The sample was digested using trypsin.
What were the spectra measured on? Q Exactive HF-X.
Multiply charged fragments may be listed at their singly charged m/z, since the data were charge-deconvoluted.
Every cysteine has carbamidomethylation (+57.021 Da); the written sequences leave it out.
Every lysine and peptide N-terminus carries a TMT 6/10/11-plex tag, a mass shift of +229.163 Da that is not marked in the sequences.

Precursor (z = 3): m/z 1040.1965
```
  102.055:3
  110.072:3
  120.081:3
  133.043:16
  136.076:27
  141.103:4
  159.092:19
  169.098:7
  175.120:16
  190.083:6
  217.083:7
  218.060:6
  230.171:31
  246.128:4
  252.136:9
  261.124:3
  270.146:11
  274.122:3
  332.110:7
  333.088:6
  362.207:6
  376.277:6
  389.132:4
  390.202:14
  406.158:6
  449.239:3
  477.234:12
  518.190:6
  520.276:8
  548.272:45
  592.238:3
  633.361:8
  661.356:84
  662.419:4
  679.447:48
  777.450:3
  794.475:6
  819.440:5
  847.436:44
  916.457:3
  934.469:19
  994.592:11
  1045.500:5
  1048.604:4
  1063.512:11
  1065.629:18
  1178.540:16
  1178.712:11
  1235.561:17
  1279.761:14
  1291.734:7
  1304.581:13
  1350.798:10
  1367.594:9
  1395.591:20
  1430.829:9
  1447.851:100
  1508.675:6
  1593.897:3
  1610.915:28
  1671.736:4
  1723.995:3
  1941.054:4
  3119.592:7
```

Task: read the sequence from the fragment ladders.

The 3+ precursor ion, m/z 1040.1965, has neutral mass 3117.568 Da.

y ladder (C-terminus first), start = water + proton (19.018):
y1 175.120: +156.102 = R
y3 679.447: +504.327 = a mass that would fit F + K(+229.16)
y4 794.475: +115.028 = D
y6 994.592: +200.117 = a mass that would fit L/I + S, or T + V
y7 1065.629: +71.037 = A
y8 1178.712: +113.083 = L/I
y9 1279.761: +101.049 = T
y10 1350.798: +71.037 = A
y11 1447.851: +97.053 = P
y12 1610.915: +163.064 = Y
y13 1723.995: +113.080 = L/I
y15 1941.054: +217.059 = a mass that would fit C(+57.02) + G
How far from the last y ion to MH+? 1177.52 = an unassigned stretch

Reading from the N-terminal end, the b series starts at a proton (1.007):
b1 390.202: +389.195 = C(+57.02) with the terminal +229.16
b2 477.234: +87.032 = S
b3 548.272: +71.038 = A
b4 661.356: +113.084 = L/I
b5 847.436: +186.080 = W
b6 934.469: +87.033 = S
b7 1063.512: +129.043 = E
b8 1178.540: +115.028 = D
b9 1235.561: +57.021 = G
b10 1395.591: +160.030 = C(+57.02)
b11 1508.675: +113.084 = L/I
b12 1671.736: +163.061 = Y

So far the sequence reads CSALWSEDGCLYPATLA[200.117]D[504.327]R, with masses in place of the unread parts. Leu and Ile weigh the same, so both are written L.

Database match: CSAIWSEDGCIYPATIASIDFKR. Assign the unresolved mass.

- SI: calculated 200.116, observed 200.117
- FK[TMT6plex]: calculated 504.326, observed 504.327
Total: 3117.567 Da calculated, 3117.568 Da from the precursor.

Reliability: very high
Marked peaks:
102.055: imm E
120.081: imm F
133.043: imm C(cam)
136.076: imm Y
141.103: internal PA-CO
159.092: imm W
169.098: internal PA
175.120: y1+
217.083: internal SE
218.060: internal GC
230.171: whole tag
252.136: internal PAT-H2O
261.124: internal YP
270.146: internal PAT
274.122: internal WS
332.110: internal SED
333.088: internal DGC
362.207: a1+
389.132: internal SEDG
390.202: b1+
449.239: a2+
477.234: b2+
518.190: internal WSED
520.276: a3+
548.272: b3+
633.361: a4+
661.356: b4+
662.419: y3-NH3+
679.447: y3+
777.450: y4-NH3+
794.475: y4+
819.440: a5+
847.436: b5+
916.457: b6-H2O+
934.469: b6+
994.592: y6+
1045.500: b7-H2O+
1048.604: y7-NH3+
1063.512: b7+
1065.629: y7+
1178.540: b8+
1178.712: y8+
1235.561: b9+
1279.761: y9+
1350.798: y10+
1367.594: a10+
1395.591: b10+
1430.829: y11-NH3+
1447.851: y11+
1508.675: b11+
1593.897: y12-NH3+
1610.915: y12+
1671.736: b12+
1723.995: y13+
1941.054: y15+